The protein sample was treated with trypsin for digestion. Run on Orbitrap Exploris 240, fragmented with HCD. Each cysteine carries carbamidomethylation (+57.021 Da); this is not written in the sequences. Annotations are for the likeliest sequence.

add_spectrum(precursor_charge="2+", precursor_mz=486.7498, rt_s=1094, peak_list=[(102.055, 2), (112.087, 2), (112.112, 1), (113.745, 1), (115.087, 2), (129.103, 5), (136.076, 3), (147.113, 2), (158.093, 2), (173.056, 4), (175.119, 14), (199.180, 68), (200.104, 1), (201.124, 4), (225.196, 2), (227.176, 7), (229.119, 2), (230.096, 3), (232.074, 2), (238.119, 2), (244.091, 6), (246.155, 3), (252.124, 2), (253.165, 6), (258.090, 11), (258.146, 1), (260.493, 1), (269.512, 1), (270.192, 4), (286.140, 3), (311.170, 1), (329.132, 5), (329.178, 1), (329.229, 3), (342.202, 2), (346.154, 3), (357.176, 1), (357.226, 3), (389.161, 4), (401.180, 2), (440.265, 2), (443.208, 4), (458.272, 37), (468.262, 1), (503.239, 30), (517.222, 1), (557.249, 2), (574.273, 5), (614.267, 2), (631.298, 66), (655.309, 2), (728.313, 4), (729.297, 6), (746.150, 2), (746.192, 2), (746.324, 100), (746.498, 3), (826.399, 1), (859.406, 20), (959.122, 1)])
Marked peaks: [(175.119, "y1 +R"), (246.155, "y2 +A"), (503.239, "y4 +PC"), (252.124, "y4^2"), (574.273, "y5 +A"), (631.298, "y6 +G"), (746.324, "y7 +D"), (859.406, "y8 +I"), (227.176, "b2 +II"), (342.202, "b3 +D"), (158.093, "y1-NH3"), (389.161, "y3-NH3"), (557.249, "y5-NH3"), (614.267, "y6-NH3"), (728.313, "y7-H2O"), (729.297, "y7-NH3"), (199.180, "a2"), (173.056, "int(DG)"), (201.124, "int(ID-CO)"), (229.119, "int(ID)"), (230.096, "int(PC-CO)"), (232.074, "int(CA)"), (244.091, "int(DGA)"), (258.090, "int(PC)"), (286.140, "int(IDG)"), (357.176, "int(IDGA)"), (112.087, "imm. R-NH3")]
Top candidate: IIDGAPCAR
Estimated probability: 0.99
Formula: C40H69N13O13S
Calculated mass: 971.4859 Da
Precursor neutral mass: 971.485 Da